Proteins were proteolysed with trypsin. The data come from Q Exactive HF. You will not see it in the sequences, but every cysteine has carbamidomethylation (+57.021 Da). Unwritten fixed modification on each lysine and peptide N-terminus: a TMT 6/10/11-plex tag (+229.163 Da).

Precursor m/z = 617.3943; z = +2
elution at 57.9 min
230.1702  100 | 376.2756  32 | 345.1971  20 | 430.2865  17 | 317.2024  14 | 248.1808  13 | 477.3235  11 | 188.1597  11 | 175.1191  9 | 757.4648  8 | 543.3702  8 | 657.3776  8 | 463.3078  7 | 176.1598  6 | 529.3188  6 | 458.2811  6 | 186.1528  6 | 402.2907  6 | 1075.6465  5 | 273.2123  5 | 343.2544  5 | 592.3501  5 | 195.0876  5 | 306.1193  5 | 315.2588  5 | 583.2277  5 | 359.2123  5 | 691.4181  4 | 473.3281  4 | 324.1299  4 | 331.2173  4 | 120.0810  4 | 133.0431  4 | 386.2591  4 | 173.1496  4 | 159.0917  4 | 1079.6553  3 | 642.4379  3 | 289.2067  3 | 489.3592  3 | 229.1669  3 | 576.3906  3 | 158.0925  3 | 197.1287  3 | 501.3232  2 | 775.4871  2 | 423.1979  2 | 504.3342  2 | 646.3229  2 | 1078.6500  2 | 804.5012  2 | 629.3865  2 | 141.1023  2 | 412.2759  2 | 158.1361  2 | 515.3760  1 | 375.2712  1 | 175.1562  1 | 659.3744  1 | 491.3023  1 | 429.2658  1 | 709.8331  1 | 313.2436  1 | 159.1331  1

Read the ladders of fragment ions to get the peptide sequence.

From precursor m/z 617.3943 and charge 2+, the neutral mass comes to 1232.774 Da.

The y series is read from the C-terminus and starts from water plus a proton (19.018):
y1 376.2756: +357.2578 = K(+229.16)
y2 477.3235: +101.0479 = T
y3 592.3501: +115.0266 = D
y4 691.4181: +99.0680 = V
y5 804.5012: +113.0831 = L/I
The gap from the last y ion to the whole peptide (MH+) is 429.28, which corresponds to perhaps L/I + S, or T + V, after taking off the terminal +229.16 (order unknown)

b ladder, read from the N-terminal end, beginning with a proton (1.007):
b1 317.2024: +316.1951 = S with the terminal +229.16
b2 430.2865: +113.0841 = L/I
b3 543.3702: +113.0837 = L/I
b4 642.4379: +99.0677 = V
b5 757.4648: +115.0269 = D
The whole peptide (MH+ - H2O) lies 458.31 above the last b ion, matching perhaps K(+229.16) + T (order unknown)

Peptide match SIIVDTK; calc. mass 1232.775 Da. Caveat: nothing in these steps tells L from I.

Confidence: 99%
Explained peaks:
  230.1702 cleaved tag
  289.2067 a1
  317.2024 b1
  376.2756 y1
  402.2907 a2
  412.2759 b2-H2O
  430.2865 b2
  477.3235 y2
  515.3760 a3
  543.3702 b3
  592.3501 y3
  642.4379 b4
  691.4181 y4
  757.4648 b5
  804.5012 y5